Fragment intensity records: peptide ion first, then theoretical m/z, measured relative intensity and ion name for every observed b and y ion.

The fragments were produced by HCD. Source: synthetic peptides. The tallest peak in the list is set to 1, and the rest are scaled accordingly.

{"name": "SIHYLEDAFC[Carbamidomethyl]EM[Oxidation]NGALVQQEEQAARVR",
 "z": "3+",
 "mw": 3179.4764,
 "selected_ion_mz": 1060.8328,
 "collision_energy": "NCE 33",
 "peak_mz": [175.119, 274.187, 338.182, 501.246, 501.326, 607.815, 614.330, 700.421, 749.410, 777.921, 829.464, 834.942, 858.399, 1052.997, 1126.531, 1162.050, 1214.624, 1284.084],
 "rel": [0.270, 0.050, 1.000, 0.290, 0.050, 0.050, 0.060, 0.080, 0.050, 0.070, 0.050, 0.040, 0.070, 0.050, 0.040, 0.110, 0.050, 0.030],
 "assignment": ["y1", "y2", "b3", "b4", "y4", "y10²⁺", "b5", "y6", "y13²⁺", "y14²⁺", "y7", "y15²⁺", "b7", "y18²⁺", "y19²⁺", "y20²⁺", "y10", "y22²⁺"]}

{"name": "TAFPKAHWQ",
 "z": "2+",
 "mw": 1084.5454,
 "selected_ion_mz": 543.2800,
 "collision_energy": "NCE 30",
 "peak_mz": [147.076, 173.092, 320.160, 333.156, 335.177, 377.206, 383.703, 457.238, 470.215, 492.756, 541.252, 616.345, 669.347, 753.404, 766.399, 913.468, 939.484],
 "rel": [0.530, 0.490, 0.140, 0.200, 0.020, 0.020, 0.470, 0.630, 0.070, 0.070, 0.080, 0.040, 0.090, 0.250, 1.000, 0.190, 0.060],
 "assignment": ["y1", "b2", "b3", "y2", "y5²⁺", "b7²⁺", "y6²⁺", "y7²⁺", "y3", "y8²⁺", "y4", "b6", "y5", "b7", "y6", "y7", "b8"]}

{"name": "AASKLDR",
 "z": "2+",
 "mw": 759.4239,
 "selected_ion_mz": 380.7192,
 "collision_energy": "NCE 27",
 "peak_mz": [143.081, 175.119, 230.114, 266.166, 290.146, 309.682, 345.201, 403.230, 471.293, 531.325, 586.320, 618.357, 689.394],
 "rel": [0.330, 0.260, 0.040, 0.140, 0.120, 0.700, 0.590, 0.650, 0.020, 0.290, 0.040, 1.000, 0.130],
 "assignment": ["b2", "y1", "b3", "y4²⁺", "y2", "y5²⁺", "y6²⁺", "y3", "b5", "y4", "b6", "y5", "y6"]}

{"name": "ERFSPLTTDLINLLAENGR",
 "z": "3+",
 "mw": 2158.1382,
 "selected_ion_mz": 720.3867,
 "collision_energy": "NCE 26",
 "peak_mz": [175.119, 232.140, 286.151, 346.183, 386.719, 416.222, 443.741, 466.745, 475.226, 500.283, 520.251, 524.259, 546.263, 580.801, 614.338, 637.343, 659.347, 694.364, 715.386, 730.388, 750.906, 772.431, 807.448, 831.436, 842.967, 886.474, 932.484, 999.558, 1047.510, 1112.642, 1160.595, 1227.669, 1273.679, 1387.722, 1500.806],
 "rel": [0.010, 0.060, 0.010, 0.160, 0.020, 0.080, 0.030, 0.010, 0.360, 0.030, 0.070, 0.380, 1.000, 0.330, 0.030, 0.220, 0.900, 0.320, 0.060, 0.150, 0.570, 0.240, 0.040, 0.090, 0.030, 0.660, 0.040, 0.170, 0.320, 0.030, 0.370, 0.020, 0.100, 0.060, 0.020],
 "assignment": ["y1", "y2", "b2", "y3", "y7²⁺", "b7²⁺", "y8²⁺", "b8²⁺", "y4", "y9²⁺", "b4", "b9²⁺", "y5", "b10²⁺", "y11²⁺", "b11²⁺", "y6", "b12²⁺", "y13²⁺", "b6", "b13²⁺", "y7", "b14²⁺", "b7", "b15²⁺", "y8", "b8", "y9", "b9", "y10", "b10", "y11", "b11", "b12", "b13"]}

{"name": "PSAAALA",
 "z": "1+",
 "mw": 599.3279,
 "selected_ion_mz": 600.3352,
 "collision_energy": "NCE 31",
 "peak_mz": [185.092, 256.129, 327.166, 398.203, 511.287],
 "rel": [0.110, 0.470, 1.000, 0.080, 0.200],
 "assignment": ["b2", "b3", "b4", "b5", "b6"]}

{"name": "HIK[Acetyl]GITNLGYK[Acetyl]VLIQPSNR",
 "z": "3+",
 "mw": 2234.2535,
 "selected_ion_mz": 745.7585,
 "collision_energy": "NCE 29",
 "peak_mz": [175.119, 421.256, 460.272, 473.247, 478.277, 488.782, 591.361, 601.305, 655.367, 692.409, 704.901, 714.389, 806.452, 827.473, 919.536, 926.542, 976.557, 1096.647, 1139.621, 1309.726, 1316.732, 1408.795],
 "rel": [0.120, 0.040, 0.030, 1.000, 0.030, 0.100, 0.180, 0.530, 0.340, 0.040, 0.150, 0.650, 0.170, 0.780, 0.190, 0.530, 0.320, 0.150, 0.300, 0.090, 0.070, 0.100],
 "assignment": ["y1", "b3", "b8²⁺", "y4", "b4", "b9²⁺", "b5", "y5", "b11²⁺", "b6", "b12²⁺", "y6", "b7", "y7", "b8", "y8", "b9", "y9", "b10", "b11", "y11", "b12"]}

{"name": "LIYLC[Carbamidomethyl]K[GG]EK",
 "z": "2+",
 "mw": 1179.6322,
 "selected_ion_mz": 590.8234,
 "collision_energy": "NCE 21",
 "peak_mz": [147.113, 227.175, 276.155, 390.239, 477.739, 503.323, 518.293, 534.281, 663.353, 678.324, 791.408, 905.491, 954.471, 1034.534, 1067.555],
 "rel": [0.030, 0.420, 0.020, 0.160, 0.560, 0.040, 0.050, 0.090, 0.020, 0.270, 0.250, 0.010, 1.000, 0.040, 0.030],
 "assignment": ["y1", "b2", "y2", "b3", "y6²⁺", "b4", "y3", "y7²⁺", "b5", "y4", "y5", "b6", "y6", "b7", "y7"]}

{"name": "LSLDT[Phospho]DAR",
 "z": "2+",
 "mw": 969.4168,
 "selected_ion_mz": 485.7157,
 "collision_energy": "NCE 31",
 "peak_mz": [175.119, 201.123, 246.156, 361.183, 385.658, 429.174, 657.224, 770.308, 857.340],
 "rel": [0.780, 0.730, 1.000, 0.240, 0.270, 0.090, 0.410, 0.560, 0.760],
 "assignment": ["y1", "b2", "y2", "y3", "y6²⁺", "y7²⁺", "y5", "y6", "y7"]}

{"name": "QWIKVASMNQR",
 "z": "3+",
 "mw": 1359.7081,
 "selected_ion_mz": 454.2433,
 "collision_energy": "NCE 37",
 "peak_mz": [175.119, 303.178, 315.145, 417.220, 467.250, 548.261, 635.293, 706.330, 805.398, 933.493],
 "rel": [0.600, 0.250, 0.030, 1.000, 0.040, 0.540, 0.990, 1.000, 0.490, 0.090],
 "assignment": ["y1", "y2", "b2", "y3", "y8²⁺", "y4", "y5", "y6", "y7", "y8"]}

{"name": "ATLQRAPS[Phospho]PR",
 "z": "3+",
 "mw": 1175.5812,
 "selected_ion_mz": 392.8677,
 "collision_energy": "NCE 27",
 "peak_mz": [173.092, 175.119, 268.615, 272.172, 382.184, 446.213, 502.755, 536.223, 553.279, 570.336],
 "rel": [0.240, 0.220, 0.030, 1.000, 0.080, 0.210, 0.430, 0.030, 0.110, 0.020],
 "assignment": ["b2", "y1", "y4²⁺", "y2", "y6²⁺", "y7²⁺", "y8²⁺", "y4", "y9²⁺", "b5"]}